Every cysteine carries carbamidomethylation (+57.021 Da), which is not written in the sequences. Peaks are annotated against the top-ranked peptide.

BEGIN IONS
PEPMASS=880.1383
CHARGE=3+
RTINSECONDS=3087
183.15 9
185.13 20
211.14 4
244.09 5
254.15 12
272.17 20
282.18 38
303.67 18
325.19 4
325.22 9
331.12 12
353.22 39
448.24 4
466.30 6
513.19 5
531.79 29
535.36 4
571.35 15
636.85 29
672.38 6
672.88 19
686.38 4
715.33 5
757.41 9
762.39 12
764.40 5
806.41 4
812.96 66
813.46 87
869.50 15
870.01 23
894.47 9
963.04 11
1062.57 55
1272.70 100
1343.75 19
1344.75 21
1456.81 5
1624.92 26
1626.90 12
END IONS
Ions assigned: 272.17: y2 +PR; 571.35: y5 +TVV; 686.38: y6 +D; 757.41: y7 +A; 894.47: y8 +H; 1062.57: y10 +PA; 531.79: y10^2+; 1272.70: y12 +PL; 636.85: y12^2+; 1343.75: y13 +A; 672.38: y13^2+; 1456.81: y14 +L; 1624.92: y16 +PA; 812.96: y16^2+; 869.50: y17^2+ +L; 185.13: b2 +AL; 715.33: b8; 254.15: b3-18; 325.19: b4-18; 183.15: int LP-28; 211.14: int LP; 244.09: int AGD; 282.18: int LPA; 331.12: int SAGD; 353.22: int PALA; 813.46: y16^2+ isotope; 870.01: y17^2+ isotope; 1344.75: y13 isotope
What it could be:
1. ALSAGDAEWLPALAPLPAHADTVVPR 99%
Modifications: none
Formula: C120H188N32O35
Calculated mass: 2637.3915 Da
Order taken from the database: A1-L2, S3-E8, P11-A12, P15-L16, P17-A18, T22-V24, P25-R26

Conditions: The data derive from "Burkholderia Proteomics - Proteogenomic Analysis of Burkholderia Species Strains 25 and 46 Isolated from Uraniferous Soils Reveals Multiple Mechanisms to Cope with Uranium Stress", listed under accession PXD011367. The biological source of the sample is Burkholderia sp. H5.7(2011). The sample: strain: SRS-46; genome: SAMN08567954; material: cells; treatment: uranyl nitrate; dose: 1000 µM uranium; time: 1 day; medium: 4 M medium with 0.04% yeast extract. The proteins underwent trypsin digestion. The spectra were recorded on Q Exactive.